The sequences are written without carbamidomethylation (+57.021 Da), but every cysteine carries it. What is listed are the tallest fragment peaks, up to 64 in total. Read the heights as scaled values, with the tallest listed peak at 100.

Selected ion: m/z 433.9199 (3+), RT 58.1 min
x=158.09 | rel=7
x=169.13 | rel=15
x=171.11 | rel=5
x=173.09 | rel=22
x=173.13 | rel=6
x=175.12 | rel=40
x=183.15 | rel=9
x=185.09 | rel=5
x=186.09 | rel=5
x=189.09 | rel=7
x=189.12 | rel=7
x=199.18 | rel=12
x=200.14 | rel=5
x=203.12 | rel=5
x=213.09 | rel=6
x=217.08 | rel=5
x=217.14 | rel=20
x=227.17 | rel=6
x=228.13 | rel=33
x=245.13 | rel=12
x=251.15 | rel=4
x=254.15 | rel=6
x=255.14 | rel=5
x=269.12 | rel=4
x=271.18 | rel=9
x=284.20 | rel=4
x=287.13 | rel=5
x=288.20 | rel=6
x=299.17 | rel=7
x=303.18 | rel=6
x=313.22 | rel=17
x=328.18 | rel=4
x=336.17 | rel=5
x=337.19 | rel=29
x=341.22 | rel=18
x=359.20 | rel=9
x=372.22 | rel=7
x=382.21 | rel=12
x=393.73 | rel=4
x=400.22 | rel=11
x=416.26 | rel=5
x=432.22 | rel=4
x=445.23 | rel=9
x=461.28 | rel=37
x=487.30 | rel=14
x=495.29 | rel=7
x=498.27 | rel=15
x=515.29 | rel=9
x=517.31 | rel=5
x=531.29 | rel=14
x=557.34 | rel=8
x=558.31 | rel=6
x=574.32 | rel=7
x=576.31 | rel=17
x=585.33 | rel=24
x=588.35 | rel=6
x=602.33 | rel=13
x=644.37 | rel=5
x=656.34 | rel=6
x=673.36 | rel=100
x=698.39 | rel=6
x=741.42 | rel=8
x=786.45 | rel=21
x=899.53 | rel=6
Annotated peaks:
- y1 +R, 175.12
- y3 +SP, 359.20
- y5 +GV, 515.29
- y6 +S, 602.33
- b5, 585.33
- y1-NH3, 158.09
- y2-NH3, 255.14
- y5-NH3, 498.27
- y7-NH3, 698.39
- a5, 557.34
Best candidate: RVLSEISGVSPR [85%]; alternatively none of these [15%]
Modifications: none | Chemical formula: C55H98N18O18 | Monoisotopic mass: 1298.7306 Da | Precursor mass error: +5.5 ppm | Intensity explained: 18% | Bond coverage: 5 of 11 | Source protein: Shikimate kinase (aroK, A0A9Q3WL04) | Observed mass: 1298.738 Da
Looks chimeric with: HIGHIPIVEAGR/3 at m/z 433.58, with b2 251.15, y3 303.18, y4 432.22, b4 445.23, y5 531.29, b5 558.31, y6 644.37, y7 741.42

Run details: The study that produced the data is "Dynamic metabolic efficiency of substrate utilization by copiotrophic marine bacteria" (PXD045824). The study's record names Alteromonas macleodii and Ruegeria pomeroyi DSS-3. The proteins underwent trypsin digestion. Tandem mass spectra were obtained on Orbitrap Fusion.